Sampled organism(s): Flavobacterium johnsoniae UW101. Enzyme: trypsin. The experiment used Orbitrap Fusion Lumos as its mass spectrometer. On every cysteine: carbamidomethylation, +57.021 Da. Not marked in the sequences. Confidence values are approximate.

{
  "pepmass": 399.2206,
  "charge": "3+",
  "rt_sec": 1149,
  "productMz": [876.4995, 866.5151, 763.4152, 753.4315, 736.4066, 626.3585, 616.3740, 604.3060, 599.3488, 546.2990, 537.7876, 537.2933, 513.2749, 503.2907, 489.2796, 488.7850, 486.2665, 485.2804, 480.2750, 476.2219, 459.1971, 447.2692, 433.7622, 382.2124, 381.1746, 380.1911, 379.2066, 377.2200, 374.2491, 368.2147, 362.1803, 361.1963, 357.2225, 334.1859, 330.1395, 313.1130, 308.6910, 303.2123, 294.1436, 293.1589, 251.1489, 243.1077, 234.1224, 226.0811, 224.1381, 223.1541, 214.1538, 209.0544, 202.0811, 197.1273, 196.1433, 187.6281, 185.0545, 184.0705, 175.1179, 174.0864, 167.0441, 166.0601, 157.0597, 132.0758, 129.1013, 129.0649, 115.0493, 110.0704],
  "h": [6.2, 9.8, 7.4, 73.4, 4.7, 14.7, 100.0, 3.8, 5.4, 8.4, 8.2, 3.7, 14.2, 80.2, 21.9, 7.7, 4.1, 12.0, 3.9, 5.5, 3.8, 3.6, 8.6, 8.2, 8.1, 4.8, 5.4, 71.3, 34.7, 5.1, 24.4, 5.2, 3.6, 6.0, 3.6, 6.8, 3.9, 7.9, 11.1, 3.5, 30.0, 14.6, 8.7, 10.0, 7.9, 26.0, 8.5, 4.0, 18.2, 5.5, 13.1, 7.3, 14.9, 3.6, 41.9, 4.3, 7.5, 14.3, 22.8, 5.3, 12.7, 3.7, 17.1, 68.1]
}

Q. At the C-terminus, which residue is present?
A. Arginine, written R.

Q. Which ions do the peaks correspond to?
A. y1 at 175.1179, y2 at 303.2123, y3 at 374.2491, y3²⁺ at 187.6281, y4 at 503.2907, y5 at 616.3740, y5²⁺ at 308.6910, y6 at 753.4315, y6²⁺ at 377.2200, y7 at 866.5151, y7²⁺ at 433.7622, b2 at 202.0811, b3 at 330.1395, y3-NH3 at 357.2225, y4-H2O at 485.2804, y4-NH3 at 486.2665, y5-NH3 at 599.3488, y6-NH3 at 736.4066, y6-H2O²⁺ at 368.2147, y8-H2O²⁺ at 488.7850, y8-NH3²⁺ at 489.2796, y9-NH3²⁺ at 546.2990, b2-H2O at 184.0705, b2-NH3 at 185.0545, b3-NH3 at 313.1130, a2 at 174.0864, int IH-CO at 223.1541, int NQ at 243.1077, int IH at 251.1489, int HIE-H2O at 362.1803, int QIH at 379.2066, int HIE at 380.1911, imm. H at 110.0704

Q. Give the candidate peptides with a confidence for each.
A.
  SNQIHIEAKR	99%

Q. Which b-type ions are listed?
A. b2 and b3.

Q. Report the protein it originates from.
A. 4-hydroxy-tetrahydrodipicolinate reductase (dapB, A5FNI0), residues 166 to 175.

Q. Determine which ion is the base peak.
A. Peak at m/z 616.3740, assigned y5: the last 5 residues (IEAKR), charge 1+.